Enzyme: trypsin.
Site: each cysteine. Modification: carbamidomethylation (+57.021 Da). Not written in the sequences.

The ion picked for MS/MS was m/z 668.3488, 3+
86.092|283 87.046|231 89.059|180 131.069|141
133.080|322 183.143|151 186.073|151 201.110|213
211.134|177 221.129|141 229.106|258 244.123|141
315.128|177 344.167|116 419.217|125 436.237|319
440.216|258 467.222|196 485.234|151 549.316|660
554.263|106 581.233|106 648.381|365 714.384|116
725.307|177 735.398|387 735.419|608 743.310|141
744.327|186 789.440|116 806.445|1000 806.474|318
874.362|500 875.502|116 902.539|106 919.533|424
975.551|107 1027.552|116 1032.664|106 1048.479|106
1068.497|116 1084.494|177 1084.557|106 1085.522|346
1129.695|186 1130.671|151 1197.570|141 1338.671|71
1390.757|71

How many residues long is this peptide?
18 residues.

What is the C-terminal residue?
R = arginine.

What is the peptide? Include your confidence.
EAANVEEMPLIASVIFNR
Reliability: 99%

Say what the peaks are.
- 244.123: a3+
- 419.217: y3-NH3+
- 436.237: y3+
- 467.222: b5-H2O+
- 485.234: b5+
- 549.316: y4+
- 648.381: y5+
- 725.307: b7-H2O+
- 735.419: y6+
- 743.310: b7+
- 789.440: y7-NH3+
- 806.445: y7+
- 874.362: b8+
- 902.539: y8-NH3+
- 919.533: y8+
- 1084.494: b10+
- 1129.695: y10+
- 1197.570: b11+
- 1338.671: b13-NH3+